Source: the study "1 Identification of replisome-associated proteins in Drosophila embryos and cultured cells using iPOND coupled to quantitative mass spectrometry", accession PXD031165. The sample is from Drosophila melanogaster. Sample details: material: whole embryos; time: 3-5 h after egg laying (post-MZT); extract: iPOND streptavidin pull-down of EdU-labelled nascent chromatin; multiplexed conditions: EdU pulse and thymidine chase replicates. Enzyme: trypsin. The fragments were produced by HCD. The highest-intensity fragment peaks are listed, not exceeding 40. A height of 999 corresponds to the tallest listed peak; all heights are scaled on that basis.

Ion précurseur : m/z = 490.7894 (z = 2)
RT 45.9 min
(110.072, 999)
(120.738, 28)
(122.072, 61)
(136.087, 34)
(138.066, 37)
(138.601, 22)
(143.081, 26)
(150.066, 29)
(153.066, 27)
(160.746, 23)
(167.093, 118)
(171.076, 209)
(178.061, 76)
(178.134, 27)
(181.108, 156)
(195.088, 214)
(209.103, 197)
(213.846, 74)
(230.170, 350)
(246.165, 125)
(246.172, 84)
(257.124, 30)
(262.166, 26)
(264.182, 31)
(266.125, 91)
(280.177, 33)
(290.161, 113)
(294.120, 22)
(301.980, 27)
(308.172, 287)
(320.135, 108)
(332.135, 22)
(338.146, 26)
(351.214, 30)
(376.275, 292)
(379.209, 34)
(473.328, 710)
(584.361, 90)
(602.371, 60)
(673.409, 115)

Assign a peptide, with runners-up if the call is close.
{"LGHAEPK(tmt)": "strong, 95%"}

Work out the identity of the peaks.
376.275 = y1, 473.328 = y2, 602.371 = y3, 673.409 = y4, 308.172 = b3, 379.209 = b4, 584.361 = y3-H2O, 290.161 = b3-H2O, 280.177 = a3, 351.214 = a4, 167.093 = internal-GH-CO, 181.108 = internal-HA-CO, 195.088 = internal-GH, 209.103 = internal-HA, 266.125 = internal-GHA, 320.135 = internal-HAE-H2O, 338.146 = internal-HAE, 110.072 = Imm-H, 230.170 = cleaved tag

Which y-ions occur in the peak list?
y1, y2, y3 and y4.

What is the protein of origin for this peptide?
CG9135 protein (Dmel\CG9135, Q9VMI5), residues 329 to 335.

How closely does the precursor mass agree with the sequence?
m/z calculated: 490.7900. Resulting error: -1.1 ppm.